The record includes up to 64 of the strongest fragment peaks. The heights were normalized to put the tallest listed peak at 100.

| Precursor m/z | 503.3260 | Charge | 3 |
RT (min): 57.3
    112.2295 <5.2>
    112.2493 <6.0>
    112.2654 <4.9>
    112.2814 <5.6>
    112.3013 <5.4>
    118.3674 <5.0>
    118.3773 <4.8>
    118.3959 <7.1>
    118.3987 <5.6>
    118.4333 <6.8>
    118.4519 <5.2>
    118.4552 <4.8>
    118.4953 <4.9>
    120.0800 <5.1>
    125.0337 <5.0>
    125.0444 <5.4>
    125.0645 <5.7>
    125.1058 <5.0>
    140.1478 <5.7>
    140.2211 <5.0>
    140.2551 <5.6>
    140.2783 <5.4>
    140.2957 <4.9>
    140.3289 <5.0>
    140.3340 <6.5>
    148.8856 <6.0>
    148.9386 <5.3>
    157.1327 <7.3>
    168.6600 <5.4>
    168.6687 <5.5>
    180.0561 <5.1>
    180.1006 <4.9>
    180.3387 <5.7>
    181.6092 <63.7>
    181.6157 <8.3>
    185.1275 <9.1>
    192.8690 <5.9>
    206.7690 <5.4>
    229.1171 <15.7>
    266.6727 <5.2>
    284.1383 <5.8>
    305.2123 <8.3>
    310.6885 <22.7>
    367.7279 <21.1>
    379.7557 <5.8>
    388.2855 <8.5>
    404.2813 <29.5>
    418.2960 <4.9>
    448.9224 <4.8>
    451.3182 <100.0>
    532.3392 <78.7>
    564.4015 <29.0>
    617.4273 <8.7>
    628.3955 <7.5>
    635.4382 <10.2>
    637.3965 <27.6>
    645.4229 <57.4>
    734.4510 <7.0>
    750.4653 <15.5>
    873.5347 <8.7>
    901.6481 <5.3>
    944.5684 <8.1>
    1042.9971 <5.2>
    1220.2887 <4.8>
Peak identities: y1 +K[TMTpro] at 451.32 | y2 +L at 564.40 | y3 +A at 635.44 | y4 +D at 750.47 | b1 +[TMTpro]-V at 404.28 | b2 +Q at 532.34 | b3 +L at 645.42 | b5 +ID at 873.53 | b6 +A at 944.57 | b3-NH3 at 628.40 | a3 at 617.43 | int(AL-CO) at 157.13 | int(AL) at 185.13 | int(ID) at 229.12 | tag ion at 305.21
Peptide: [TMTpro]-VQLIDALK[TMTpro] - 99%
Monoisotopic mass: 1506.9631 Da
Precursor error: -4.6 ppm
Explained intensity: 51%
Backbone bonds with an ion: 7 of 7
Order not shown by the fragments: none

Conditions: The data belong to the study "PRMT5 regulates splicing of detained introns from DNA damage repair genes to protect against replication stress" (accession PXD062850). The sample was prepared from Homo sapiens. Experimental condition: material: Merkel cell carcinoma cells. Digest: trypsin. Spectra were recorded on Orbitrap Eclipse using HCD fragmentation.